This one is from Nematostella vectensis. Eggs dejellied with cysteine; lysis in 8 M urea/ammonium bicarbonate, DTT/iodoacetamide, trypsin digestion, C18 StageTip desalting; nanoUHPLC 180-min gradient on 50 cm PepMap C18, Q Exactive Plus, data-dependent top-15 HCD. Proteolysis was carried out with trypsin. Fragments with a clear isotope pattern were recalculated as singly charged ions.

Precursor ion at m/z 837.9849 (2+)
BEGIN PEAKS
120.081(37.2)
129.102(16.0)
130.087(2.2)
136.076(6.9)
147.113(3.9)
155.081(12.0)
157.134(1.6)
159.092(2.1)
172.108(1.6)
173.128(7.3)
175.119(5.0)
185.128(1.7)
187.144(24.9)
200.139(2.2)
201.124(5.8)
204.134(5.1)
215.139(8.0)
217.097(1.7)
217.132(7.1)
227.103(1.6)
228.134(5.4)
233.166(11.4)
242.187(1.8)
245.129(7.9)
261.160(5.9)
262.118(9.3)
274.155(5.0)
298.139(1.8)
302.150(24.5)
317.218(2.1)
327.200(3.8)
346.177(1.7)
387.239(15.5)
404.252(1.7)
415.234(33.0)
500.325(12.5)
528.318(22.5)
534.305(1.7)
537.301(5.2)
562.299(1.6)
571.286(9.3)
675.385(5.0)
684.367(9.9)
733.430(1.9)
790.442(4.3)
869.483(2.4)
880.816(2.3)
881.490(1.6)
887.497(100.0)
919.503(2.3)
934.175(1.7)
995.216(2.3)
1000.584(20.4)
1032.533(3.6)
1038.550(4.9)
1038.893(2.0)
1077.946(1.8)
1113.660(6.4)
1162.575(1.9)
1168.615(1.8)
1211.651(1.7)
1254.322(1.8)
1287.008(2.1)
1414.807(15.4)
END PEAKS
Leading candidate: FLPGFLLPGPVGYIGK (0.99)
Precursor mass error: +0.4 ppm
Bond coverage: 11 of 15
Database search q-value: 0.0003
Species: Nematostella vectensis
Measured neutral mass: 1673.955 Da
Stretches of unproven order: F1-L2, P3-G4, P10-V11, G12-Y13
Annotated peaks:
imm F	120.08
y1-H2O	129.10
y1-NH3	130.09
imm Y	136.08
y1	147.11
internal PG	155.08
y2	204.13
a2	233.17
b2	261.16
internal PGF	302.15
y3	317.22
a4	387.24
b4	415.23
internal PGFLL	528.32
a5	534.31
y5	537.30
b5	562.30
internal PGPVGY	571.29
b6	675.39
y7	733.43
y8	790.44
y9	887.50
y10	1000.58
y11	1113.66
y14	1414.81